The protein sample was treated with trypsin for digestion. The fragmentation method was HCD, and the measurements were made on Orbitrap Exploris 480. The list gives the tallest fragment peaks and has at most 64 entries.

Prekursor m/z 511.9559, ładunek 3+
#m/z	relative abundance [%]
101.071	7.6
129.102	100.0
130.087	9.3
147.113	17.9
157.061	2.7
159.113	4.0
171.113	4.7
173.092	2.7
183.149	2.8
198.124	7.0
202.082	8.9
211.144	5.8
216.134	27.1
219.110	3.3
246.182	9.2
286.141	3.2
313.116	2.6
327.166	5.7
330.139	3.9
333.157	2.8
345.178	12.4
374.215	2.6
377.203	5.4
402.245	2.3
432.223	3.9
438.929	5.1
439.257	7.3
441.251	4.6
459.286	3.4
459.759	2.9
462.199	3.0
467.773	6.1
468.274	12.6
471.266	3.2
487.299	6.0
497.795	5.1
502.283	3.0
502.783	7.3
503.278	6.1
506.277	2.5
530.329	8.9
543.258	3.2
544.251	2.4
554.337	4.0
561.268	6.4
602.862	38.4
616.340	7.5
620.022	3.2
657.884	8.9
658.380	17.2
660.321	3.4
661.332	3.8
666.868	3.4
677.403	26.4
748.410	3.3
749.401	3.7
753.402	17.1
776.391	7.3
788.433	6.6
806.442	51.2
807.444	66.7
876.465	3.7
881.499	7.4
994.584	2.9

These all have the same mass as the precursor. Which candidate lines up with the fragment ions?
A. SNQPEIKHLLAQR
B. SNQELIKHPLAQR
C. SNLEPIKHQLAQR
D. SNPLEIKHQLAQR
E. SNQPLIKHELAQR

E, sequence SNQPLIKHELAQR.

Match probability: 0.99
Matched peaks: imm. Q 101.071, b2 202.082, b3-NH3 313.116, b3 330.139, y3 374.215, y6++ 377.203, y10+++ 402.245, y7++ 441.251, b8++ 459.759, y4 487.299, y8++ 497.795, prec-NH3+++ 506.277, y9++ 554.337, y10++ 602.862, y5 616.340, y11-H2O++ 657.884, y11-NH3++ 658.380, y6 753.402, y7 881.499, y8 994.584
Apparently also in the isolation window: SKEFANVVK/2 at m/z 511.29, with y1 147.113, b2 216.134, y2 246.182, b3 345.178, y5 530.329, y6 677.403, b7 776.391, y7 806.442